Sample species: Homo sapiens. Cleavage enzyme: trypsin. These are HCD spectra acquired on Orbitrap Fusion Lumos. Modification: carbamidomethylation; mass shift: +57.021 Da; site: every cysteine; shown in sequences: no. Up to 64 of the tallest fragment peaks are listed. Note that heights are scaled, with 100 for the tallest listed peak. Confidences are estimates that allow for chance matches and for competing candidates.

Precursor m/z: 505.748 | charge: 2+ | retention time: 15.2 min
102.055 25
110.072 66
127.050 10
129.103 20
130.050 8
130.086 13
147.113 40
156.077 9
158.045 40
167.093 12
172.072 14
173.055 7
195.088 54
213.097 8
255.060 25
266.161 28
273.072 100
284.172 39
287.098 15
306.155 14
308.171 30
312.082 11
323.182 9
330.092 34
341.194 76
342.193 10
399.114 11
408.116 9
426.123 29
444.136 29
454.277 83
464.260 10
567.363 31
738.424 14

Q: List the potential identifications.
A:
1. (+27.99)-EDGNILGHK, 85%

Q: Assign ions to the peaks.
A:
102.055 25 imm. E
110.072 66 imm. H
127.050 10 none
129.103 20 y(1)-H2O
130.050 8 a(1)
130.086 13 y(1)-NH3
147.113 40 y(1)
156.077 9 none
158.045 40 b(1)
167.093 12 int(GH-CO)
172.072 14 int(GN)
173.055 7 int(DG)
195.088 54 int(GH)
213.097 8 none
255.060 25 b(2)-H2O
266.161 28 y(2)-H2O
273.072 100 b(2)
284.172 39 y(2)
287.098 15 int(DGN)
306.155 14 none
308.171 30 int(LGH)
312.082 11 b(3)-H2O
323.182 9 y(3)-H2O
330.092 34 b(3)
341.194 76 y(3)
342.193 10 none
399.114 11 none
408.116 9 none
426.123 29 b(4)-H2O
444.136 29 b(4)
454.277 83 y(4)
464.260 10 none
567.363 31 y(5)
738.424 14 y(7)

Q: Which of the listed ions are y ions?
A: y1, y2, y3, y4, y5 and y7.

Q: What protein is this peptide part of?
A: Green fluorescent protein (GFP, P42212, Aequorea victoria), residues 132 to 140.

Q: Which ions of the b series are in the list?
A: b1, b2, b3 and b4.

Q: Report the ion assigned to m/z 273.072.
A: At m/z 273.072 the ion is b(2), which denotes the first 2 residues (ED), charge 1+.